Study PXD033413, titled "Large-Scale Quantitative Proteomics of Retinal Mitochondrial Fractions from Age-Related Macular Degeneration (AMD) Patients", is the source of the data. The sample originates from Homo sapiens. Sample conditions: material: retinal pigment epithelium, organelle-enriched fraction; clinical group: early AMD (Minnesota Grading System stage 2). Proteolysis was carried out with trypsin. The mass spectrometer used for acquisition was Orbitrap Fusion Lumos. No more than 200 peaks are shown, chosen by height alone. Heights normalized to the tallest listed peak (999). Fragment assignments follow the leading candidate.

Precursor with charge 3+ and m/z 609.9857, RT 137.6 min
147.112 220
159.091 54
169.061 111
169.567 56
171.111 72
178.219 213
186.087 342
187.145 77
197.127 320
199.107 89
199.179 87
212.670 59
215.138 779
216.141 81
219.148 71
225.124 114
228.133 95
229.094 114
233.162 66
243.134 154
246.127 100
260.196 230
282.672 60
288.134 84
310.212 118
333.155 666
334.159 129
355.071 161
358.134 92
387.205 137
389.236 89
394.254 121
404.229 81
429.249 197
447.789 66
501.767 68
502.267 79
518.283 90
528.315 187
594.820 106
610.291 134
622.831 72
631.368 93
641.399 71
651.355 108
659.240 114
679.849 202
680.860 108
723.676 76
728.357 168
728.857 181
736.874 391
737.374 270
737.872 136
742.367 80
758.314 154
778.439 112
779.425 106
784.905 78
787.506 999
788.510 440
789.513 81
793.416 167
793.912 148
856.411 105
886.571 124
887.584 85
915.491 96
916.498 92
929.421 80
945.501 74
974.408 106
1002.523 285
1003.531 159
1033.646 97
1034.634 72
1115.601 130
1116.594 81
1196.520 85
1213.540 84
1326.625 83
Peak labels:
* 147.112 = y1
* 260.196 = y2
* 389.236 = y3
* 518.283 = y4
* 631.368 = y5
* 778.439 = y6
* 915.491 = y7
* 1002.523 = y8
* 501.767 = y8 2+
* 1115.601 = y9
* 622.831 = y10 2+
* 679.849 = y11 2+
* 736.874 = y12 2+
* 793.416 = y13 2+
* 243.134 = b2
* 728.357 = y12-NH3 2+
* 784.905 = y13-NH3 2+
* 225.124 = b2-H2O
* 215.138 = a2
* 358.134 = internal NNE
* 216.141 = a2 isotope
* 502.267 = y8 2+ isotope
* 728.857 = y12-NH3 2+ isotope
* 737.374 = y12 2+ isotope
* 737.872 = y12 2+ 2nd isotope
* 793.912 = y13 2+ isotope
* 916.498 = y7 isotope
* 1003.531 = y8 isotope
Interpretation: ELINNELSHFLEEIK, 99%
PTMs: none | Calculated monoisotopic mass: 1826.9414 Da | Bond coverage: 13 of 14 | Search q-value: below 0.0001 | Protein match: Protein S100-B (S100B, P04271) | Residues: 35-49 | Taxon: Homo sapiens | Residues whose order the peaks leave open: E1-L2